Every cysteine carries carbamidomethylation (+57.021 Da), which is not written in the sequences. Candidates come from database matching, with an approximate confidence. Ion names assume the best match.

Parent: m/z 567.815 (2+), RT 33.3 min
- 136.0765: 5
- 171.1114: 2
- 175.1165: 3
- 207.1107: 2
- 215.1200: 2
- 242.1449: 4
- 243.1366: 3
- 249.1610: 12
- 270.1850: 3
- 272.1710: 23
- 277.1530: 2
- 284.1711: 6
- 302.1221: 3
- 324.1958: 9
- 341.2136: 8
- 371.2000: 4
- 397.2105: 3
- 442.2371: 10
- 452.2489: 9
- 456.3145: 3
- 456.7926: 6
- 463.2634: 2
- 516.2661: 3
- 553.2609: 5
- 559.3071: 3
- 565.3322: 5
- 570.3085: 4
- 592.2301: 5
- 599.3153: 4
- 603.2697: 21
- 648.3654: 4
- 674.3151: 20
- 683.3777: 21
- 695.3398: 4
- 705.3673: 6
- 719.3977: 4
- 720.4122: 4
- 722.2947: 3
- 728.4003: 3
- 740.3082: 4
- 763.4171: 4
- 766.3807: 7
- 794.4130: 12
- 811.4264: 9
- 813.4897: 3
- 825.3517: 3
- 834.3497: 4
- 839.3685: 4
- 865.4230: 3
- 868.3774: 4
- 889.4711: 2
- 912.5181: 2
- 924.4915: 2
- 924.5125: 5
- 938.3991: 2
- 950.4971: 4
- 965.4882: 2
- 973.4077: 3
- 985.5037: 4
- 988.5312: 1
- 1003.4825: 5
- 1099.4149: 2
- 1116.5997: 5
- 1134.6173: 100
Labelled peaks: y2 (284.1711), y3 (371.2000), y4 (442.2371), y5 (570.3085), y6 (683.3777), y7 (811.4264), y8 (924.5125), b3 (324.1958), b4 (452.2489), b5 (565.3322), b9 (988.5312), y7-NH3 (794.4130), precursor-NH3²⁺ (559.3071), precursor (1134.6173)
Ranked matches:
1) (-17.03)-QVLQLQASHK	0.99
Modified residues: cyclisation to pyroglutamate on the N-terminus; Backbone bonds with an ion: 8 of 9; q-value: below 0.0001; Precursor neutral mass: 1133.615 Da; Residues the ladder does not order: Q1-V2

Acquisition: Digestion: trypsin.